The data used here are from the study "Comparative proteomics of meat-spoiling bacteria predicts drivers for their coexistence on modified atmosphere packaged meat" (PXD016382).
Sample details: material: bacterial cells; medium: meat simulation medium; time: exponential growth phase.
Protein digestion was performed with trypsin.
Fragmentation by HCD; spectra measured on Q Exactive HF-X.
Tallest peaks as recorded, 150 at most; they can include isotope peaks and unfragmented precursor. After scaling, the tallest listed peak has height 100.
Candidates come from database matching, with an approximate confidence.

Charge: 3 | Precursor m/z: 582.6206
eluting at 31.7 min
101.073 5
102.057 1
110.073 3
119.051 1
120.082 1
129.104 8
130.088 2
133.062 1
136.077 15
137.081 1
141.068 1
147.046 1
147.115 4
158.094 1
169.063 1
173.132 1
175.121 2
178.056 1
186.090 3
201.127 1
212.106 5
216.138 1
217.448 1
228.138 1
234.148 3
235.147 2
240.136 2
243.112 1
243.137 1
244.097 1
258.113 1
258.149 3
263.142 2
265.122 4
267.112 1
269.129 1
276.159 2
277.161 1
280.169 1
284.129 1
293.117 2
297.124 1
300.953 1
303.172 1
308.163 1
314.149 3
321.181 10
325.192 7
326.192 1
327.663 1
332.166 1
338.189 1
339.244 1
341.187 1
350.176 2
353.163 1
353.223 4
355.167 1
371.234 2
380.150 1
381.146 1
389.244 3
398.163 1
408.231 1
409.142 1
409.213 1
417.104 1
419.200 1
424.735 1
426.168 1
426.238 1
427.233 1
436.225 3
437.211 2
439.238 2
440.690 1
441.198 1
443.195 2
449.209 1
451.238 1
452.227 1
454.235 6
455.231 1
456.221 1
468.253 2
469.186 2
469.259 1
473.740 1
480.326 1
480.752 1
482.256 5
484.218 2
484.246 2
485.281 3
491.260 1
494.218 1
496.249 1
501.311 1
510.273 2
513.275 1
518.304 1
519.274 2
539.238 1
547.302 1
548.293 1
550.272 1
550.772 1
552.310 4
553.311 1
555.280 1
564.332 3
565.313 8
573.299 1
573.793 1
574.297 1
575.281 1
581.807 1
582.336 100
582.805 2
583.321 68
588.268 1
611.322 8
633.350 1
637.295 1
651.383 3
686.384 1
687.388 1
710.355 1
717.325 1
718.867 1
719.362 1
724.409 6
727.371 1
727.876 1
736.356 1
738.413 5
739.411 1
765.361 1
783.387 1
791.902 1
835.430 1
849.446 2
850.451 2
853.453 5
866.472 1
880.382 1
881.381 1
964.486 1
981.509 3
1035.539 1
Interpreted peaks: 147.115 (y_1); 276.159 (y_2); 389.244 (y_3); 552.310 (y_4); 651.383 (y_5); 738.413 (y_6); 866.472 (y_7); 981.509 (y_8); 555.280 (y_9++); 727.371 (y_12++); 293.117 (b_2); 637.295 (b_5); 880.382 (b_7); 440.690 (b_7++); 129.104 (y_1-H2O); 130.088 (y_1-NH3); 258.149 (y_2-H2O); 371.234 (y_3-H2O); 849.446 (y_7-NH3); 424.735 (y_7-H2O++); 783.387 (y_13-NH3++); 539.238 (b_9-H2O++); 265.122 (a_2); 332.166 (internal SVY-H2O); 350.176 (internal SVY); 101.073 (immonium Q); 102.057 (immonium E); 136.077 (immonium Y); 137.081 (immonium Y isotope); 277.161 (y_2 isotope); 553.311 (y_4 isotope); 727.876 (y_12++ isotope); 739.411 (y_6 isotope); 850.451 (y_7-NH3 isotope); 881.381 (b_7 isotope)
Putative peptide: YEKSEQDQSVYLEK
Probability correct: 99%
Next best: none close
Modifications: none; Calculated mass: 1744.8156 Da; Backbone bonds with an ion: 10 of 13; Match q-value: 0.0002; Order not fixed by the main ion series: Y1-E2, K3-E5